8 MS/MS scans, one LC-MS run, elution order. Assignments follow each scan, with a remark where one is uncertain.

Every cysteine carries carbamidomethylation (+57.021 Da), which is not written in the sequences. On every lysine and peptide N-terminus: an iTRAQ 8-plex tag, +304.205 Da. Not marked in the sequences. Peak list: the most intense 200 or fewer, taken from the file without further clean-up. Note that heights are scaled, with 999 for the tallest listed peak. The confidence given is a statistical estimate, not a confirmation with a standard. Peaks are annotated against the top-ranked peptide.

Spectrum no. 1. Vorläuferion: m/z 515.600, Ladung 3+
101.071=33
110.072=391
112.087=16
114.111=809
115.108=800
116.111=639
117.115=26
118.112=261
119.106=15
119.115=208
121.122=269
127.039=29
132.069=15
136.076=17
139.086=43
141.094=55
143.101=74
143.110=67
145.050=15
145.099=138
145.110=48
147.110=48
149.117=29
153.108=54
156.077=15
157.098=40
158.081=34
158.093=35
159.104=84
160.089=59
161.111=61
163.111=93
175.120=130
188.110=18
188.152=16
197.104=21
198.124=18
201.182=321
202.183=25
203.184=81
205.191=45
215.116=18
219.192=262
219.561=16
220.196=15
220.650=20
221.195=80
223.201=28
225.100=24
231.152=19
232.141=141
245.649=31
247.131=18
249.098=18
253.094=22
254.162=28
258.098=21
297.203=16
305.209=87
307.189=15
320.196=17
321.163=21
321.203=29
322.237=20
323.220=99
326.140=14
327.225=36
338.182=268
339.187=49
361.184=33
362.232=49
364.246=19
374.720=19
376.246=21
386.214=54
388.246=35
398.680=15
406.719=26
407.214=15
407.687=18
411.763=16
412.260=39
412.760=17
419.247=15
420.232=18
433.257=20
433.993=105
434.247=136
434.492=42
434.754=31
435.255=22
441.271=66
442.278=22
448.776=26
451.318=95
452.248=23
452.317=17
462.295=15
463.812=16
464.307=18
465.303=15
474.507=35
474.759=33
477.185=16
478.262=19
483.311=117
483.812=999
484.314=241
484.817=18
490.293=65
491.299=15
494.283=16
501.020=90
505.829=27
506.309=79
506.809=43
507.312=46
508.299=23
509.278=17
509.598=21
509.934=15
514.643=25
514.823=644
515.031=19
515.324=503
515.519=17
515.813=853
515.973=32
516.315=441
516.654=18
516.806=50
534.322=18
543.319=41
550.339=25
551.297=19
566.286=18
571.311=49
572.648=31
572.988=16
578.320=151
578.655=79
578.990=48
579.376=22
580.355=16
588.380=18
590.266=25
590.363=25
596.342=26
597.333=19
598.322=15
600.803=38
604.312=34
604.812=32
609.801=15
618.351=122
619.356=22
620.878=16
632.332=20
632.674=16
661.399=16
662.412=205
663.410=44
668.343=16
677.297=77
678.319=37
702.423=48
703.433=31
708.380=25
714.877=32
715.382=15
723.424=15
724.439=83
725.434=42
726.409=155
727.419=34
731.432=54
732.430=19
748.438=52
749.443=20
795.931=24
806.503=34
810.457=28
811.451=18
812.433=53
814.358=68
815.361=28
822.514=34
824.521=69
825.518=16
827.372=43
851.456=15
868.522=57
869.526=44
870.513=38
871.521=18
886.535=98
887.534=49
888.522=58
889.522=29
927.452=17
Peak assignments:
* 175.120 = y1
* 338.182 = y2
* 590.266 = y4
* 677.297 = y5
* 814.358 = y6
* 407.687 = y6++
* 927.452 = y7
* 362.232 = b1
* 490.293 = b2
* 618.351 = b3
* 731.432 = b4
* 434.754 = b5++
* 478.262 = b6++
* 604.312 = b8++
* 158.093 = y1-NH3
* 398.680 = y6-H2O++
* 851.456 = b5-NH3
* 462.295 = a2
* 590.363 = a3
* 509.598 = precursor-H2O+++
* 101.071 = Imm-Q
* 110.072 = Imm-H
* 112.087 = Imm-R-NH3
* 136.076 = Imm-Y
* 114.111 = reporter
* 115.108 = reporter
* 116.111 = reporter
* 117.115 = reporter
* 118.112 = reporter
* 119.106 = reporter
* 119.115 = reporter
* 121.122 = reporter
* 339.187 = y2 iso1
* 435.255 = b5++ iso1
* 491.299 = b2 iso1
* 509.934 = precursor-H2O+++ iso1
* 604.812 = b8++ iso1
* 619.356 = b3 iso1
* 732.430 = b4 iso1
* 815.361 = y6 iso1
Potential peptides: {"GQQIHSHDYR": "very strong"}
Modified residues: only the fixed ones; Formula: C59[13C]7H101N22[15N]O20; Intensity explained: 32%; Backbone bonds with an ion: 8 of 9; Organism: Penaeus vannamei; Residues whose order the peaks leave open: H7-D8

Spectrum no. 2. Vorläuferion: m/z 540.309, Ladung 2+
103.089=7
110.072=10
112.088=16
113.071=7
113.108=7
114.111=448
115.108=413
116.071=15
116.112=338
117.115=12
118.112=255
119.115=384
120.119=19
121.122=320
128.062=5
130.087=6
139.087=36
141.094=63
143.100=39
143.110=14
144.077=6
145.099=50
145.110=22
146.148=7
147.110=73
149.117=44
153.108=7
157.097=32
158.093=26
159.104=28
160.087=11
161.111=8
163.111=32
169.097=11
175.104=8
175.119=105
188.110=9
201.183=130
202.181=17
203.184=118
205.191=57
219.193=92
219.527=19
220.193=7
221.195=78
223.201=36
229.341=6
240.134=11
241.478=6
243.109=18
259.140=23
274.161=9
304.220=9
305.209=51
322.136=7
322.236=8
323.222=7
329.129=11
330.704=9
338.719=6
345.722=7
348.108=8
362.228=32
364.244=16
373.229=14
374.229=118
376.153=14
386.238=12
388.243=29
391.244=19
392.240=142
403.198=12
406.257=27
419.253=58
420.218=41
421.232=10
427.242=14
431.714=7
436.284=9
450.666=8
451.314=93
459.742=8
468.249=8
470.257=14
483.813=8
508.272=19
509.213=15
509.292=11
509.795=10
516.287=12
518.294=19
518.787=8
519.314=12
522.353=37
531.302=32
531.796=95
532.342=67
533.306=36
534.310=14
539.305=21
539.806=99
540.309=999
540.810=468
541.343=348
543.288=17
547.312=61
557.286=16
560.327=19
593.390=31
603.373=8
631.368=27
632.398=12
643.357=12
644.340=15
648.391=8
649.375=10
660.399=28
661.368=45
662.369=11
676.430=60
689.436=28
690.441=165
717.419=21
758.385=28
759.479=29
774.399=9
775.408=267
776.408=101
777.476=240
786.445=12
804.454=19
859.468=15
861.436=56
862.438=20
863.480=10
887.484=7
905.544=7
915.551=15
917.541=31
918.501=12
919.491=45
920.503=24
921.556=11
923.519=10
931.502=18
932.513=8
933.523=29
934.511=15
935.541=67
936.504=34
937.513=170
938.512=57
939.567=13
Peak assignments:
* 175.119 = y1
* 420.218 = y4
* 533.306 = y5
* 661.368 = y6
* 419.253 = b1
* 547.312 = b2
* 660.399 = b3
* 717.419 = b4
* 804.454 = b5
* 158.093 = y1-NH3
* 259.140 = y2-NH3
* 403.198 = y4-NH3
* 516.287 = y5-NH3
* 643.357 = y6-H2O
* 644.340 = y6-NH3
* 786.445 = b5-H2O
* 887.484 = b6-H2O
* 519.314 = a2
* 632.398 = a3
* 531.302 = precursor-H2O++
* 531.796 = precursor-NH3++
* 540.309 = precursor++
* 112.088 = Imm-R-NH3
* 113.108 = reporter
* 114.111 = reporter
* 115.108 = reporter
* 116.112 = reporter
* 117.115 = reporter
* 118.112 = reporter
* 119.115 = reporter
* 120.119 = reporter
* 121.122 = reporter
* 534.310 = y5 iso1
* 540.810 = precursor++ iso1
* 662.369 = y6 iso1
Potential peptides: {"NQLGSTR": "moderate"}

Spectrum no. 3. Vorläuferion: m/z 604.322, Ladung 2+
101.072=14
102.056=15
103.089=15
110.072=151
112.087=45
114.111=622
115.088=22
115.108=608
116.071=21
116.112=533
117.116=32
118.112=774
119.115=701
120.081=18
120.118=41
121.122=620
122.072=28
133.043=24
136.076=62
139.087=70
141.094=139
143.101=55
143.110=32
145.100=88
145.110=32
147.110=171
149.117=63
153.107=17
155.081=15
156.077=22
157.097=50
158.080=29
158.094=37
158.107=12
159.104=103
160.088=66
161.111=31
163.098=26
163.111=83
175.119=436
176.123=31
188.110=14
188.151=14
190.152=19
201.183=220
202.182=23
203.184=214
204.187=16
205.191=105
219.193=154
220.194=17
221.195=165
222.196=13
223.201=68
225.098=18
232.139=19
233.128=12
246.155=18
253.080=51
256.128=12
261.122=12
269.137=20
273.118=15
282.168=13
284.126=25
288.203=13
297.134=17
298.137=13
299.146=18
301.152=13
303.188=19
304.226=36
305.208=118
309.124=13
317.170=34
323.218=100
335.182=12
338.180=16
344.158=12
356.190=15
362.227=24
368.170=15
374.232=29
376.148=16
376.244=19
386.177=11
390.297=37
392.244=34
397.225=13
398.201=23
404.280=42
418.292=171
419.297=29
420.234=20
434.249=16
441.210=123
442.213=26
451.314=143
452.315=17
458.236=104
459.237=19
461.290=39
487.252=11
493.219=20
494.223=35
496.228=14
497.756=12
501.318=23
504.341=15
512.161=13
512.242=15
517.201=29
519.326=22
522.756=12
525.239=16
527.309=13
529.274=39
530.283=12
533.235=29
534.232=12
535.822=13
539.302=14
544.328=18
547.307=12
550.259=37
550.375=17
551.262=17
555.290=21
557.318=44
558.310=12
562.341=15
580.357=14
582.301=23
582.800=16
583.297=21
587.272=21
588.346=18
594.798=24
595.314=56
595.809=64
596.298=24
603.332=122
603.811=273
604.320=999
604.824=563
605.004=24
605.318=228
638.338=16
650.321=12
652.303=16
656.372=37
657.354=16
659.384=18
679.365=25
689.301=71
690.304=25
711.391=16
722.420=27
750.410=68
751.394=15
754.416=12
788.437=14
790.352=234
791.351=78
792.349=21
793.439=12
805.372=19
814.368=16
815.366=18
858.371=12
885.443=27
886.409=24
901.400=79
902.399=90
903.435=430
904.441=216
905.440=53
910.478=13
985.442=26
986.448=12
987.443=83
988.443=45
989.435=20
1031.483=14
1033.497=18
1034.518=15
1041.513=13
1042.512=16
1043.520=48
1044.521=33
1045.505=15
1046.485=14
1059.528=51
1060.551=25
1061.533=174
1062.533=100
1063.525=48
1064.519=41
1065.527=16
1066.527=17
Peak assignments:
* 175.119 = y1
* 458.236 = y4
* 529.274 = y5
* 689.301 = y6
* 790.352 = y7
* 418.292 = b1
* 679.365 = b3
* 750.410 = b4
* 158.094 = y1-NH3
* 344.158 = y3-NH3
* 441.210 = y4-NH3
* 512.242 = y5-NH3
* 390.297 = a1
* 722.420 = a4
* 595.314 = precursor-H2O++
* 595.809 = precursor-NH3++
* 604.320 = precursor++
* 284.126 = internal PGE
* 102.056 = Imm-E
* 112.087 = Imm-R-NH3
* 133.043 = Imm-C(cam)
* 114.111 = reporter
* 115.108 = reporter
* 116.112 = reporter
* 117.116 = reporter
* 118.112 = reporter
* 119.115 = reporter
* 120.118 = reporter
* 121.122 = reporter
* 176.123 = y1 iso1
* 419.297 = b1 iso1
* 442.213 = y4-NH3 iso1
* 459.237 = y4 iso1
* 604.824 = precursor++ iso1
* 690.304 = y6 iso1
* 791.351 = y7 iso1
* 792.349 = y7 iso2
Potential peptides: {"LTCAPGER": "moderate"}

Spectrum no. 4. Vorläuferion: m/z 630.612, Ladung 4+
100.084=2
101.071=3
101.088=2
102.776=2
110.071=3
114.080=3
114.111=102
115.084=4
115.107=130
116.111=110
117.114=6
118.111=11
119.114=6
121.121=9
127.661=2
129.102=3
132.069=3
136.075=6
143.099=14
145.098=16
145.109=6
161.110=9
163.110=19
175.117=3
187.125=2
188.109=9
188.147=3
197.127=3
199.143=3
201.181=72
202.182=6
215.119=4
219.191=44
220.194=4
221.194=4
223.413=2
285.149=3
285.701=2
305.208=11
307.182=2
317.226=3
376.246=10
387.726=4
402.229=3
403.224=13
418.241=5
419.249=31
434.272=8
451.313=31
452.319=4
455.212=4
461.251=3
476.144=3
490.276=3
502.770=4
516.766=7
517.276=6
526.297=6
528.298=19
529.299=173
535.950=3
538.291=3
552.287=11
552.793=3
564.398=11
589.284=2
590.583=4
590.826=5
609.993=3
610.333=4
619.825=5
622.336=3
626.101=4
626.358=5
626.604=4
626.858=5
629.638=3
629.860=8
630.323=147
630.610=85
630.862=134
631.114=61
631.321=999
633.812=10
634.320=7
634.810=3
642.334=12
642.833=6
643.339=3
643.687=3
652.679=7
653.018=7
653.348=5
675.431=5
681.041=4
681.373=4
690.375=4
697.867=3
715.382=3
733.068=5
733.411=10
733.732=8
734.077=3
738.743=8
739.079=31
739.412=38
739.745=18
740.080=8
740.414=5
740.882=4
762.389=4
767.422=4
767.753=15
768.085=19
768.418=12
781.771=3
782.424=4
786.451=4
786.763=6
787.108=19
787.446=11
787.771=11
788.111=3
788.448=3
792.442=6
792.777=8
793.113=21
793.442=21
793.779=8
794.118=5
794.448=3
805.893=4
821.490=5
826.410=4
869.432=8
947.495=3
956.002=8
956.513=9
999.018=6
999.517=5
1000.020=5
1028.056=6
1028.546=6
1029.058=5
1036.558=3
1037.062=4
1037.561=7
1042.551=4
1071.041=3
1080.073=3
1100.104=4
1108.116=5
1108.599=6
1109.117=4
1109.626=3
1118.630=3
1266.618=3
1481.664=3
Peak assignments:
* 451.313 = y1
* 564.398 = y2
* 821.490 = y4
* 376.246 = b1
* 387.726 = b4++
* 516.766 = b6++
* 552.287 = b7++
* 1266.618 = b8
* 633.812 = b8++
* 609.993 = b10+++
* 652.679 = b11+++
* 690.375 = b12+++
* 675.431 = y3-NH3
* 626.101 = precursor-H2O++++
* 626.358 = precursor-NH3++++
* 630.610 = precursor++++
* 101.071 = Imm-Q
* 136.075 = Imm-Y
* 305.208 = whole tag
* 114.111 = reporter
* 115.107 = reporter
* 116.111 = reporter
* 117.114 = reporter
* 118.111 = reporter
* 119.114 = reporter
* 121.121 = reporter
* 452.319 = y1 iso1
* 552.793 = b7++ iso1
* 610.333 = b10+++ iso1
* 626.604 = precursor-NH3++++ iso1
* 626.858 = precursor-NH3++++ iso2
* 630.862 = precursor++++ iso1
* 631.114 = precursor++++ iso2
* 653.018 = b11+++ iso1
* 653.348 = b11+++ iso2
Potential peptides: {"ANQREEAYKEQIK": "strong"}
Modified residues: only the fixed ones; Formula: C89[13C]21H183N30[15N]3O33; Intensity explained: 27%; Backbone bonds with an ion: 9 of 12; Organism: Penaeus vannamei; Residues whose order the peaks leave open: N2-R4

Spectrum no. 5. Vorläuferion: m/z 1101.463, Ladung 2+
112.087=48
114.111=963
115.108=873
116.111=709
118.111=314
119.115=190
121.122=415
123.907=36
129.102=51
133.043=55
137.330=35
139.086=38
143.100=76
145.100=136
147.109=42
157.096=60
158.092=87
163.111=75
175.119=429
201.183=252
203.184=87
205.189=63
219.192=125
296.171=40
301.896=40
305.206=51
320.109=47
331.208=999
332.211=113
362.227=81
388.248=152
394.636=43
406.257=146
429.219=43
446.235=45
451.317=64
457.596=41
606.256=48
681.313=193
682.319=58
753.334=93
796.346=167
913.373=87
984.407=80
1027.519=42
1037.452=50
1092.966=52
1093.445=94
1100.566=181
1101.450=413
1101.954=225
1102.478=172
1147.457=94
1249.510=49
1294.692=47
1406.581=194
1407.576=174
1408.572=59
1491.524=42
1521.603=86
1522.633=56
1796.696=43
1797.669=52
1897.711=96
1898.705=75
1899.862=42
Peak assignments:
* 175.119 = y1
* 331.208 = y3
* 446.235 = y4
* 606.256 = y5
* 753.334 = y6
* 913.373 = y7
* 984.407 = y8
* 1147.457 = y9
* 1406.581 = y12
* 1521.603 = y13
* 1796.696 = y15
* 406.257 = b1
* 681.313 = b3
* 796.346 = b4
* 158.092 = y1-NH3
* 1037.452 = b7-H2O
* 1092.966 = precursor-NH3++
* 129.102 = internal GV-CO
* 157.096 = internal GV
* 112.087 = Imm-R-NH3
* 133.043 = Imm-C(cam)
* 114.111 = reporter
* 115.108 = reporter
* 116.111 = reporter
* 118.111 = reporter
* 119.115 = reporter
* 121.122 = reporter
* 332.211 = y3 iso1
* 682.319 = b3 iso1
* 1407.576 = y12 iso1
* 1408.572 = y12 iso2
Potential peptides: {"TCDDGTTYACFCDGVR": "very strong"}
Modified residues: only the fixed ones; Formula: C82[13C]7H136N25[15N]O33S3; Intensity explained: 69%; Backbone bonds with an ion: 11 of 15; Organism: Penaeus vannamei; Residues whose order the peaks leave open: C2-D3, G5-T7, G14-V15

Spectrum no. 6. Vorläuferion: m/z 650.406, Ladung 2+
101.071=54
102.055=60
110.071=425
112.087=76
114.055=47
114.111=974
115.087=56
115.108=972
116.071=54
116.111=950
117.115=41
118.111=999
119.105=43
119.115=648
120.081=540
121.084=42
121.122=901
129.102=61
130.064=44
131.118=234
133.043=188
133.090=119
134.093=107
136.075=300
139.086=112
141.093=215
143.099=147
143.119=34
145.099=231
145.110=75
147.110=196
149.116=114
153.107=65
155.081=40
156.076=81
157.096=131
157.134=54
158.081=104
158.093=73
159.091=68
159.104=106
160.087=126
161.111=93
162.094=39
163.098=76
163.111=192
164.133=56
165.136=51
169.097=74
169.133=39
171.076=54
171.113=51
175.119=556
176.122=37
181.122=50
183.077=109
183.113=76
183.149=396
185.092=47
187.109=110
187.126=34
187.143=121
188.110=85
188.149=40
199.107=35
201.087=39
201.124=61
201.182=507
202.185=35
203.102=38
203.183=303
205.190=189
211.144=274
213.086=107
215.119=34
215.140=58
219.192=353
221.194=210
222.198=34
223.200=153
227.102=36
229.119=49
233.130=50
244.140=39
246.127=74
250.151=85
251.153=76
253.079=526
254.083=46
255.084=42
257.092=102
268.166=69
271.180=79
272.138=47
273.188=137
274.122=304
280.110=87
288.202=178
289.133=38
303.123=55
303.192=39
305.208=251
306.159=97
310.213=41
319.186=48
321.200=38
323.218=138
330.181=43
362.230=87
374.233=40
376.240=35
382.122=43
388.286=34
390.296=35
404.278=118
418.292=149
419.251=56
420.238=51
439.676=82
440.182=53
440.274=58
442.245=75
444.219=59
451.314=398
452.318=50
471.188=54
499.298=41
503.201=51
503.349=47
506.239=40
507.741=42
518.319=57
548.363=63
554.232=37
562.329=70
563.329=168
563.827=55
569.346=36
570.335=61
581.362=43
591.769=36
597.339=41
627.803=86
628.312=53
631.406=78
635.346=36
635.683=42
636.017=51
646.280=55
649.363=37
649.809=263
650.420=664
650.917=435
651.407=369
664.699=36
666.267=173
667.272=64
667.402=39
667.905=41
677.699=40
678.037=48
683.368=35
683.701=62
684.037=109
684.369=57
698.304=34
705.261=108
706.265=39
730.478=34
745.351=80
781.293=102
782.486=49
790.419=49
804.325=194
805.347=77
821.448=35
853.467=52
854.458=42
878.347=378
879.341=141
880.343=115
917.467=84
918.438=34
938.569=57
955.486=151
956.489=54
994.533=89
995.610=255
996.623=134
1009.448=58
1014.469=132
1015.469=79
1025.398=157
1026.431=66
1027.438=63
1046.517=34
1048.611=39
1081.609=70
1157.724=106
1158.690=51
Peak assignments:
* 175.119 = y1
* 499.298 = y5
* 250.151 = y5++
* 570.335 = y6
* 782.486 = y8
* 938.569 = y10
* 362.230 = b1
* 419.251 = b2
* 518.319 = b3
* 631.406 = b4
* 730.478 = b5
* 158.093 = y1-NH3
* 112.087 = Imm-R-NH3
* 305.208 = whole tag
* 114.111 = reporter
* 115.108 = reporter
* 116.111 = reporter
* 117.115 = reporter
* 118.111 = reporter
* 119.105 = reporter
* 119.115 = reporter
* 121.122 = reporter
* 176.122 = y1 iso1
Potential peptides: {"GGVLVAGPLGR": "moderate"}

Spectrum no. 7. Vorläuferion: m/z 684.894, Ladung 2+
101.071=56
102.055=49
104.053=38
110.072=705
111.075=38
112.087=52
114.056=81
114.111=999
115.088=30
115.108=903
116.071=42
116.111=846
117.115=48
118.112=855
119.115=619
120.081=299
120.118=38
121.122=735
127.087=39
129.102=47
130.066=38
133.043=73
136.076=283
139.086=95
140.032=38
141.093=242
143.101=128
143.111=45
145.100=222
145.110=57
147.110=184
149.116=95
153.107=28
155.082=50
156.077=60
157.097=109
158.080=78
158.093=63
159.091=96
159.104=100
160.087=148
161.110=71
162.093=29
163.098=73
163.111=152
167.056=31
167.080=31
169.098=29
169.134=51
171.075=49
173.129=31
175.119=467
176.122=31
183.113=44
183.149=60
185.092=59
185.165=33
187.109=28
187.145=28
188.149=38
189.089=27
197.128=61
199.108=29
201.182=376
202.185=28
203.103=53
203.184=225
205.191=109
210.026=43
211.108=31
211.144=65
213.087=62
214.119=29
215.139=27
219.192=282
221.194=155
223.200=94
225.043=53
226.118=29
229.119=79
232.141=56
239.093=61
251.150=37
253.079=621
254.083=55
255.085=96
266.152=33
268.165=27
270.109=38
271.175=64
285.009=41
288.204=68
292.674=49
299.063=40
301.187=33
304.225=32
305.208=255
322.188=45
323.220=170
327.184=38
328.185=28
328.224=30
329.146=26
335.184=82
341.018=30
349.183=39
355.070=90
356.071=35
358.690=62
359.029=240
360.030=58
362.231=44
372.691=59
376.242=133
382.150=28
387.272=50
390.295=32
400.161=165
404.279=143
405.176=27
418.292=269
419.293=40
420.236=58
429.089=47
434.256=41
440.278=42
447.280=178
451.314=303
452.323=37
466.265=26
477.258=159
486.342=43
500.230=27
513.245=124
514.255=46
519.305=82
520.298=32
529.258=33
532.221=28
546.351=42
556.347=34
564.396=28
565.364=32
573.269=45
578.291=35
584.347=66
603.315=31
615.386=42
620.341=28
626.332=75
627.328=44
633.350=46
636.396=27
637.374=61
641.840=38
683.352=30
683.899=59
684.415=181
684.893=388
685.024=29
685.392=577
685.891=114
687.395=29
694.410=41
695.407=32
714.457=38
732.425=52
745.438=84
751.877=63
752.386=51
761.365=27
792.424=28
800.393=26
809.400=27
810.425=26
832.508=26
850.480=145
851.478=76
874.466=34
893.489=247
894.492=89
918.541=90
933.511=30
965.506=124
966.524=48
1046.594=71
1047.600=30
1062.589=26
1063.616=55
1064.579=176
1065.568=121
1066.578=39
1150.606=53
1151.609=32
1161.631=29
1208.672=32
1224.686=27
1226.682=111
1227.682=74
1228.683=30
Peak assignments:
* 175.119 = y1
* 288.204 = y2
* 387.272 = y3
* 637.374 = y5
* 850.480 = y7
* 965.506 = y8
* 404.279 = b1
* 519.305 = b2
* 633.350 = b3
* 732.425 = b4
* 158.093 = y1-NH3
* 271.175 = y2-NH3
* 620.341 = y5-NH3
* 684.893 = precursor++
* 112.087 = Imm-R-NH3
* 136.076 = Imm-Y
* 114.111 = reporter
* 115.108 = reporter
* 116.111 = reporter
* 117.115 = reporter
* 118.112 = reporter
* 119.115 = reporter
* 120.118 = reporter
* 121.122 = reporter
* 176.122 = y1 iso1
* 685.392 = precursor++ iso1
* 685.891 = precursor++ iso2
* 851.478 = y7 iso1
Potential peptides: {"VDNVYSVLR": "strong"}
Modified residues: only the fixed ones; Formula: C54[13C]7H101N16[15N]O18; Intensity explained: 38%; Backbone bonds with an ion: 7 of 8; Organism: Penaeus vannamei; Residues whose order the peaks leave open: Y5-S6

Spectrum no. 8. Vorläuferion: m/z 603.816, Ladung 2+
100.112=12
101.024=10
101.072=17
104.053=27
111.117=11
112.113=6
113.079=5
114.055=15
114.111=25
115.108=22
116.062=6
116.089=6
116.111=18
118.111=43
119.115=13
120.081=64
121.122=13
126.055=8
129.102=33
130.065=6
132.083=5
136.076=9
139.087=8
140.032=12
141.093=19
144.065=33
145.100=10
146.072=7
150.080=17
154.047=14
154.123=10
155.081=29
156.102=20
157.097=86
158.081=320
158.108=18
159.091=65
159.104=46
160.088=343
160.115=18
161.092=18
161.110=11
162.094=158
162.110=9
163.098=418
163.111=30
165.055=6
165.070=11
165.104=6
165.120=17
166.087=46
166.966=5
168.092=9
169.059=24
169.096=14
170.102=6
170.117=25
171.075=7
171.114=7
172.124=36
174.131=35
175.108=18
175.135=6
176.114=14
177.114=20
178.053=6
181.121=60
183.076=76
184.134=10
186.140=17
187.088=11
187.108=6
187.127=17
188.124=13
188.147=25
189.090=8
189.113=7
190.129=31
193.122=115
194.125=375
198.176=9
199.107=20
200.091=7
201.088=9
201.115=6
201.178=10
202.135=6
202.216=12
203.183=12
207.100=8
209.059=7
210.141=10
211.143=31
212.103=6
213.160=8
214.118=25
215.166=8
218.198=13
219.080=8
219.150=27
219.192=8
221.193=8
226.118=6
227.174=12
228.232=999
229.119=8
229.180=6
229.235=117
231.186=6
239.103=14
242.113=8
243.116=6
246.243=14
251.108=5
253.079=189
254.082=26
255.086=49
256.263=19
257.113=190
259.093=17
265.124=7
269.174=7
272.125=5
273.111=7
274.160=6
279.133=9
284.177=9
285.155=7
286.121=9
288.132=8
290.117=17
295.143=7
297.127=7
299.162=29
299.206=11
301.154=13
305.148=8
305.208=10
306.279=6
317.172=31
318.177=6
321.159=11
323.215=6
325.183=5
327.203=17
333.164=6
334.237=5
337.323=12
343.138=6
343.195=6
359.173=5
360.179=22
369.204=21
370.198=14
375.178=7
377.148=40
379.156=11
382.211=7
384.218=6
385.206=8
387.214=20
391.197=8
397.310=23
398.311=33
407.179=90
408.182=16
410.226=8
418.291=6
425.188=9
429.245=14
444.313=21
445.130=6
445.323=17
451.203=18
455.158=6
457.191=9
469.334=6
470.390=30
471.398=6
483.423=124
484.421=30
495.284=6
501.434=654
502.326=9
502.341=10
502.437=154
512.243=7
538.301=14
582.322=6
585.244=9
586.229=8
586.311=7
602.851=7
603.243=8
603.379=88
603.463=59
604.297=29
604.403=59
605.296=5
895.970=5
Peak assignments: none
Potential peptides: no reliable match

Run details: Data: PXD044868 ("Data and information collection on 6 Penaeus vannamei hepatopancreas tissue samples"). Species: Penaeus vannamei. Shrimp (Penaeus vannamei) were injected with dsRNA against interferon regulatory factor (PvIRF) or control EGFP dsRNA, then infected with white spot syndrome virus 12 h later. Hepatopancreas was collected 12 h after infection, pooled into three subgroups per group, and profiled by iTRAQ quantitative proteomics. Experimental condition: material: hepatopancreas; treatment: white spot syndrome virus infection; time: 12 h post infection. Cleavage enzyme: trypsin. Instrument for these spectra: Q Exactive HF.